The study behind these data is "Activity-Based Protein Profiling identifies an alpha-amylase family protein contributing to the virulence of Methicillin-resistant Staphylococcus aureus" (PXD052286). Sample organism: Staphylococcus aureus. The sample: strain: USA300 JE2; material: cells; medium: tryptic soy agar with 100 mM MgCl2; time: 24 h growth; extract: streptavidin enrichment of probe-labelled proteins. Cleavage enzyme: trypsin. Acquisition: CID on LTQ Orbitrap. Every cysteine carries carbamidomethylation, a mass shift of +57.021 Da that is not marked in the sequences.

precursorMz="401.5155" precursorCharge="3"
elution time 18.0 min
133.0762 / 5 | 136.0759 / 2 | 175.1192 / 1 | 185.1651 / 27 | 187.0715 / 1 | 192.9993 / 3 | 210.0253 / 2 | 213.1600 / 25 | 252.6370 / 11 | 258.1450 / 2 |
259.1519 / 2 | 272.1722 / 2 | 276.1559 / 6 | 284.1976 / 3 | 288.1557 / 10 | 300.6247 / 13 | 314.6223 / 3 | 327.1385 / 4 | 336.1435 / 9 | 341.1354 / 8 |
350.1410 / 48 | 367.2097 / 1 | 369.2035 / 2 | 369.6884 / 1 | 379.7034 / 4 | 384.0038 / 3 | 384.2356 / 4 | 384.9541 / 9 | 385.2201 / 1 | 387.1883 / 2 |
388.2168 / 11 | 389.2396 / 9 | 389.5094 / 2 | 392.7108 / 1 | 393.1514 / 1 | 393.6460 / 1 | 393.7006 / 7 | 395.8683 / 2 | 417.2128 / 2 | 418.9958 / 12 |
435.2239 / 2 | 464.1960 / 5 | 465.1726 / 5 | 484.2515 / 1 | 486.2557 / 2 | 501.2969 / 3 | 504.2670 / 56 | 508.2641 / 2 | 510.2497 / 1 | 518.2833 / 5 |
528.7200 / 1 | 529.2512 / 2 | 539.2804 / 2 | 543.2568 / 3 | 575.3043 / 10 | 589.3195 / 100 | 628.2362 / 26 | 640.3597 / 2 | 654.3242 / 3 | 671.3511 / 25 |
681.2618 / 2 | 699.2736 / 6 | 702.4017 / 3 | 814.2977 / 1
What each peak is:
504.27: y4
628.24: b5
252.64: y4 2+
575.30: y5
288.16: y5 2+
389.24: y3
341.14: b6-H2O 2+
276.16: y2
699.27: b6
465.17: b4
464.20: b8 2+
314.62: b5 2+
258.15: y2-H2O
136.08: Imm-Y
486.26: y4-H2O
681.26: b6-H2O
369.69: y6 2+
528.72: b9 2+
814.30: b7
187.07: int. AD
Ranking:
#1 DHPDYADLEK: 0.99
Elemental formula: C52H75N13O20 | Precursor mass error: -0.4 ppm | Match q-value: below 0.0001 | Observed mass: 1201.525 Da | Order taken from the database: D1-D4